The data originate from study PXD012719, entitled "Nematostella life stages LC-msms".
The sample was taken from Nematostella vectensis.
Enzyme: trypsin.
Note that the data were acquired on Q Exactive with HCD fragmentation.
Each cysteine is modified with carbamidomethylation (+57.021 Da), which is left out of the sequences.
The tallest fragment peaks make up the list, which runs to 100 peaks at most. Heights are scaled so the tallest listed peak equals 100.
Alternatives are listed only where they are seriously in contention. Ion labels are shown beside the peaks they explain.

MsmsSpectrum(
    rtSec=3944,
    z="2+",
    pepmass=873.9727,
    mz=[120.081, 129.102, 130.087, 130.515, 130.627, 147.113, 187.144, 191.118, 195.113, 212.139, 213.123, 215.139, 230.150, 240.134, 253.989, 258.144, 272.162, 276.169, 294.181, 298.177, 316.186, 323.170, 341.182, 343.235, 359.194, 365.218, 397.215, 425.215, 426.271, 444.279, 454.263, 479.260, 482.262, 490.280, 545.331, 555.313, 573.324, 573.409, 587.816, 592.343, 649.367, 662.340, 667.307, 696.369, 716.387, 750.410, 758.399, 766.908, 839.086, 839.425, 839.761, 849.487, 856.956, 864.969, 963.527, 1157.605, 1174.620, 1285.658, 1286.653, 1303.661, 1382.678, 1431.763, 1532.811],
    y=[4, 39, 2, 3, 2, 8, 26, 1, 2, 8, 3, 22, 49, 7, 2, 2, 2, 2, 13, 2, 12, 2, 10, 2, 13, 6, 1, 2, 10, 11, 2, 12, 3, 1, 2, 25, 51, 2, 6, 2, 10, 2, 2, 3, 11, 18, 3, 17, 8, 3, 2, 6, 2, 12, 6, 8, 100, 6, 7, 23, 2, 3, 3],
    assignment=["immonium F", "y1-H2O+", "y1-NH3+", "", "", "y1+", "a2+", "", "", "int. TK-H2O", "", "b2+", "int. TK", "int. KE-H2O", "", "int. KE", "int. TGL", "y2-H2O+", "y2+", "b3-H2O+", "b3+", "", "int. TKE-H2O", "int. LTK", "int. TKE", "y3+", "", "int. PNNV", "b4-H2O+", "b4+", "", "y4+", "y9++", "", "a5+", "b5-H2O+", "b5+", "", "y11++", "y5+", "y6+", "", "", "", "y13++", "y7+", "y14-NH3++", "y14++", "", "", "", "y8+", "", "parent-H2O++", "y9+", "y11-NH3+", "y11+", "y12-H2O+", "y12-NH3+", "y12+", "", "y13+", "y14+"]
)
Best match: TLTKEPNNVTGLNAFK (99%)
PTMs: none
Molecular formula: C77H127N21O25
Monoisotopic mass: 1745.9312 Da
Precursor mass error: -0.2 ppm
Matched intensity: 93%
Protein: Large ribosomal subunit protein eL28 (NEMVEDRAFT_v1g236761, A7RYT2)
Location: 24-39
Species: Nematostella vectensis
Stretches of unproven order: T1-L2, P6-N7